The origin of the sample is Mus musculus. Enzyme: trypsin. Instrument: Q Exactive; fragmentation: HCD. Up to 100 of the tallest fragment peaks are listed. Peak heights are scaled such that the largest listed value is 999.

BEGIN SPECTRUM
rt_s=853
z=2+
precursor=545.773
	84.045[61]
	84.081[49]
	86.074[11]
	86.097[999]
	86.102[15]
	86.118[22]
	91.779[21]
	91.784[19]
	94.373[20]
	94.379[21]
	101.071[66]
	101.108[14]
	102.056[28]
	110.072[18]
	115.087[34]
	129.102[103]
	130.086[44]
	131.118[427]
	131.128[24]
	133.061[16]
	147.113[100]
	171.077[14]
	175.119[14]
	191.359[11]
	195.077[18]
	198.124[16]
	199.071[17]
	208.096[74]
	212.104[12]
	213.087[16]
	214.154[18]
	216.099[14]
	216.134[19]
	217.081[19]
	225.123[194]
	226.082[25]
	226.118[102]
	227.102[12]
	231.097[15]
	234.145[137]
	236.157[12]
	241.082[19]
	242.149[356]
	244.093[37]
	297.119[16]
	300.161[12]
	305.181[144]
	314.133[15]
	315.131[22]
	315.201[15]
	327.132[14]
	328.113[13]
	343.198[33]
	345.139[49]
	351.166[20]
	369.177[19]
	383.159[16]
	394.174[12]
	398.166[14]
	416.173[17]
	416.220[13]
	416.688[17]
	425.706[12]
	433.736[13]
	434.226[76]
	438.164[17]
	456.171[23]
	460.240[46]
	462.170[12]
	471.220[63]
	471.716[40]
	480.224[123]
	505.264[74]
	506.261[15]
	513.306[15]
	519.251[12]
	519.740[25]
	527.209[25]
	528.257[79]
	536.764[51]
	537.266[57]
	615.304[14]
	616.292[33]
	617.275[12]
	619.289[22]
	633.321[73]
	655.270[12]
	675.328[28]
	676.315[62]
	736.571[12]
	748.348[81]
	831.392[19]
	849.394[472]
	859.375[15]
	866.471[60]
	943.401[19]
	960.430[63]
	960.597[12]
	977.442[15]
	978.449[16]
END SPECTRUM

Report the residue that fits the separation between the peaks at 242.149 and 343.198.
The spacing comes out at 101.049. That corresponds to threonine (T), residue mass 101.048.

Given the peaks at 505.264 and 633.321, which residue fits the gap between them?
Subtraction gives 128.057, which matches the residue mass of glutamine (Q) (128.059).

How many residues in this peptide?
10 residues in total.

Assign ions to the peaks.
147.11 y1, 234.15 y2, 305.18 y3, 434.23 y4, 505.26 y5, 633.32 y6, 748.35 y7, 849.39 y8, 977.44 y9, 242.15 b2, 343.20 b3, 129.10 y1-H2O, 130.09 y1-NH3, 216.13 y2-H2O, 615.30 y6-H2O, 616.29 y6-NH3, 831.39 y8-H2O, 416.69 y8-NH3++, 960.43 y9-NH3, 480.22 y9-H2O++, 225.12 b2-NH3, 214.15 a2, 315.20 a3, 536.76 precursor-H2O++, 199.07 internal TD-H2O, 216.10 internal DQ-CO, 217.08 internal TD, 244.09 internal DQ, 315.13 internal DQA, 327.13 internal QTD-H2O, 345.14 internal QTD, 84.05 imm E-H2O, 84.08 imm K-NH3, 86.10 imm L/I, 101.07 imm Q, 101.11 imm K, 102.06 imm E, 537.27 precursor-H2O++ isotope, 978.45 y9 isotope

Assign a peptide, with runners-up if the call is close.
LQTDQAEASK (prob. 99%)

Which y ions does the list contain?
y1, y2, y3, y4, y5, y6, y7, y8 and y9.

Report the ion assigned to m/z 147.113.
At m/z 147.113: y1, corresponding to the last residue (K), charge 1+.